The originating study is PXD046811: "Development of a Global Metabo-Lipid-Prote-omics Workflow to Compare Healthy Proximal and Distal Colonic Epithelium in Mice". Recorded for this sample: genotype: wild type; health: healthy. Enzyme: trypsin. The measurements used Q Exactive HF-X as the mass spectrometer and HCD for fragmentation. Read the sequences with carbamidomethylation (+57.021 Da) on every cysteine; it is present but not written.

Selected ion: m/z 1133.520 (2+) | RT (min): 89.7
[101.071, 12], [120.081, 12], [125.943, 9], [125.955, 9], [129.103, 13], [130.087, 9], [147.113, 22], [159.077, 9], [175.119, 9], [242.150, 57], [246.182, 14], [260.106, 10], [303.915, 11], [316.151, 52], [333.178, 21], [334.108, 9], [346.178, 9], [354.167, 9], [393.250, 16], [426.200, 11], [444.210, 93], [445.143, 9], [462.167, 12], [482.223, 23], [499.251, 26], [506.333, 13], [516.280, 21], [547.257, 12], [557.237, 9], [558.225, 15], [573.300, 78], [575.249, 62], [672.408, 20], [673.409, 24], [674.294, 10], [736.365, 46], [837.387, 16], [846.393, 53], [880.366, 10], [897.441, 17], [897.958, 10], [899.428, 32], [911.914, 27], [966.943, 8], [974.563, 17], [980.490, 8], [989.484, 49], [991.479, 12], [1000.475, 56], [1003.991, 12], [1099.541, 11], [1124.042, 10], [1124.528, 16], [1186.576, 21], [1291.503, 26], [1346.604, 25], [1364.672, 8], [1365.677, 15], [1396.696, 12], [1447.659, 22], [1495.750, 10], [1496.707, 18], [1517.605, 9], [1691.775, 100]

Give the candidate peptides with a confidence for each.
- SDIQMPFTCSVTYYGPSGQK (confidence 0.90)

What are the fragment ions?
y(1) at 147.113, y(5) at 516.280, y(6) at 573.300, y(7) at 736.365, y(8) at 899.428, y(9) at 1000.475, y(10) at 1099.541, y(11) at 1186.576, y(12) at 1346.604, y(13) at 1447.659, y(15) at 1691.775, y(15)^2 at 846.393, y(16)^2 at 911.914, b(3) at 316.151, b(4) at 444.210, b(5) at 575.249, y(1)-H2O at 129.103, y(1)-NH3 at 130.087, y(5)-NH3 at 499.251, y(15)-H2O^2 at 837.387, y(17)-H2O^2 at 966.943, b(4)-H2O at 426.200, b(5)-H2O at 557.237, b(5)-NH3 at 558.225, a(5) at 547.257, int IQ at 242.150, int QM at 260.106, int PFT at 346.178, immonium Q at 101.071, immonium F at 120.081

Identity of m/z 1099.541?
The signal at m/z 1099.541 corresponds to y(10), namely the last 10 residues (VTYYGPSGQK), charge 1+.

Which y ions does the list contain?
y1, y5, y6, y7, y8, y9, y10, y11, y12, y13, y15 and y16.